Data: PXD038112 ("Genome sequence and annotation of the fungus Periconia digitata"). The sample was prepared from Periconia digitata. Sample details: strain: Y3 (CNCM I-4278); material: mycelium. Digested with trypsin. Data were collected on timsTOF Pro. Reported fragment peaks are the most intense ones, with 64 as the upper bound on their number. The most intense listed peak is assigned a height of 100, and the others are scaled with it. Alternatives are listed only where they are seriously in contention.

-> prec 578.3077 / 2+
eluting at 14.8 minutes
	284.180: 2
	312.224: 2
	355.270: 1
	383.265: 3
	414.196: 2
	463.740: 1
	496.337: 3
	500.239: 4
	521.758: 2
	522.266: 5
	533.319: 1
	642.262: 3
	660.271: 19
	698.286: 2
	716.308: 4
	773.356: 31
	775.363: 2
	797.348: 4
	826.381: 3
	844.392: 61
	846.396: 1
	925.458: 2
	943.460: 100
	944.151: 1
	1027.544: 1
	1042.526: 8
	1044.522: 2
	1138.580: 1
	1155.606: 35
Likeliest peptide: LVVALC[+57.0215]SEHK [0.99]
Formula: C50H86N14O15S
Precursor mass error: -9.5 ppm
Matched intensity: 88%
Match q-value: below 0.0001
Stretches of unproven order: S7-K10
What each peak is:
312.22  b3
355.27  a4
383.27  b4
500.24  y4
642.26  y5-H2O
660.27  y5
773.36  y6
826.38  y7-H2O
844.39  y7
943.46  y8
1042.53  y9
1155.61  precursor